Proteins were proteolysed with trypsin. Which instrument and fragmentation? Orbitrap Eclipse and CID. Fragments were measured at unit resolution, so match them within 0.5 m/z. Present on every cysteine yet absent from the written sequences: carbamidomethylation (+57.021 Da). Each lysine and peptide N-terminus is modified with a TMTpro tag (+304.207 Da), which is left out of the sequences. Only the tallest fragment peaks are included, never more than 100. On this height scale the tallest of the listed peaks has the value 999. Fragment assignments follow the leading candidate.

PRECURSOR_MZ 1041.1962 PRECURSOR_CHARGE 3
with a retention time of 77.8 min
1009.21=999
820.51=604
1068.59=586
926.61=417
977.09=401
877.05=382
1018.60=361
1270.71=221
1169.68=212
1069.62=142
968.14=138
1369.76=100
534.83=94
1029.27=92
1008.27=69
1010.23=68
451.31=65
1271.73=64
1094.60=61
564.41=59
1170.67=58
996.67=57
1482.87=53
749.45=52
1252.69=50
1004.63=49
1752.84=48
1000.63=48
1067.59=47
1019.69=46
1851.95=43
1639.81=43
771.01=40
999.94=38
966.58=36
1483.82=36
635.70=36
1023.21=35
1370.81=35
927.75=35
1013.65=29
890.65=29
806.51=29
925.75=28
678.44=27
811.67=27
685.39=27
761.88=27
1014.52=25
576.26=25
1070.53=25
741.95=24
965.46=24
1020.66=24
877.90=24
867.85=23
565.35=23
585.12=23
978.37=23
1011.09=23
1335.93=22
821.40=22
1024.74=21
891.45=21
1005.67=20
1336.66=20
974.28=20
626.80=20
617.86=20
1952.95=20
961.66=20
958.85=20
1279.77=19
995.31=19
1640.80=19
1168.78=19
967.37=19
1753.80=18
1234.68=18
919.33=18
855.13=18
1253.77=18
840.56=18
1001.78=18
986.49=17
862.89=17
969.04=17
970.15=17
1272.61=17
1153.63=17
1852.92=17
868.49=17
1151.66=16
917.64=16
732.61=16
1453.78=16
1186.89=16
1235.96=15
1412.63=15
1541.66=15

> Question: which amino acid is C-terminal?
Lysine (K)

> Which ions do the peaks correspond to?
451.31 -> y1, 564.41 -> y2, 840.56 -> y4, 1068.59 -> y6, 534.83 -> y6++, 1169.68 -> y7, 1270.71 -> y8, 1369.76 -> y9, 685.39 -> y9++, 1482.87 -> y10, 741.95 -> y10++, 678.44 -> b3, 749.45 -> b4, 806.51 -> b5, 966.58 -> b6, 1094.60 -> b8, 1412.63 -> b11, 771.01 -> b12++, 1639.81 -> b13, 820.51 -> b13++, 1752.84 -> b14, 877.05 -> b14++, 1851.95 -> b15, 926.61 -> b15++, 1952.95 -> b16, 977.09 -> b16++, 761.88 -> b12-H2O++, 968.14 -> b16-H2O++, 1018.60 -> b17-H2O++, 1069.62 -> y6 M+1, 1170.67 -> y7 M+1, 1271.73 -> y8 M+1, 1370.81 -> y9 M+1, 1483.82 -> y10 M+1, 1640.80 -> b13 M+1, 1753.80 -> b14 M+1, 1852.92 -> b15 M+1

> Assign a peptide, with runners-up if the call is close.
EMLAGCGAGTCQVIVTTPMEM[Oxidation]LK (confidence 85%); else EMLAGCGAGTCQVIVTTPM[Oxidation]EMLK (confidence 15%)

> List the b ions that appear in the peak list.
b3, b4, b5, b6, b8, b11, b12, b13, b14, b15 and b16.

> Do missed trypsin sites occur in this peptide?
No site was missed.

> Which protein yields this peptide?
Mitochondrial glutamate carrier 1 (SLC25A22, Q9H936), residues 106 to 128.